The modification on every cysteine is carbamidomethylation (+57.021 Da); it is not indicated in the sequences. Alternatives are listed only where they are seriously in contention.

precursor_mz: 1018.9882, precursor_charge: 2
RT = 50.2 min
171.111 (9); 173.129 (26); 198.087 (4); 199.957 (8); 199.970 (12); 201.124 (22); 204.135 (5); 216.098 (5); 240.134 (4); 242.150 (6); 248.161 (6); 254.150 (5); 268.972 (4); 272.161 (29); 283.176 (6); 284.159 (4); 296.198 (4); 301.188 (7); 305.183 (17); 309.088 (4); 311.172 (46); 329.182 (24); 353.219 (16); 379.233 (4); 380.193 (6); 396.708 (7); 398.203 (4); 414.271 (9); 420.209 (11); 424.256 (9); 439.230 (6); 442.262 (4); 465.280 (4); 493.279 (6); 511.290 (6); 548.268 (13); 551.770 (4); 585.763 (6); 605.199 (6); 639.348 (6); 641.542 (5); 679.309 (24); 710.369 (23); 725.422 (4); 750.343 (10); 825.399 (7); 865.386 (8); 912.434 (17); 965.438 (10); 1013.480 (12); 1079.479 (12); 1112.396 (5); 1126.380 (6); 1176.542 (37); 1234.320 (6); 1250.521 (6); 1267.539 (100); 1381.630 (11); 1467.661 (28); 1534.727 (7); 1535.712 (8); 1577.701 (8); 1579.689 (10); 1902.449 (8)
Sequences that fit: {"IGASIQSIGMNTNAMQDTGK": 0.99}
PTMs: none
Mass error: -2.4 ppm
Measured neutral mass: 2035.962 Da
Assigned peaks: 1267.539: y12, 311.172: b4-H2O, 1467.661: y14, 329.182: b4, 679.309: y6, 305.183: y3, 548.268: y5, 1079.479: y10, 420.209: y4, 750.343: y7, 965.438: y9, 171.111: b2, 424.256: b5-H2O, 414.271: a5, 1577.701: y15-H2O, 301.188: a4, 242.150: b3, 1250.521: y12-NH3, 639.348: b7-H2O, 204.135: y2, 216.098: int(QS), 442.262: b5, 198.087: int(QS-H2O)
Probable co-eluting peptide: SIAACGSTLYTSDGELYTK (2+), giving 201.124: b2, 248.161: y2, 272.161: b3, 710.369: y6, 825.399: y7, 912.434: y8, 1013.480: y9, 1176.542: y10, 1534.727: y14

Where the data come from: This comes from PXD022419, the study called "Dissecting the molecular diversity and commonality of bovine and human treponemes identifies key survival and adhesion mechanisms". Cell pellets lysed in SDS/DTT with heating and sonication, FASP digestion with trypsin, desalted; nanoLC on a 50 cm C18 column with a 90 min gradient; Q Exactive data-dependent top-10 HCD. Recorded for this sample: organism: Treponema phagedenis; material: cell pellet. Digestion enzyme: trypsin. Instrument for these spectra: Q Exactive.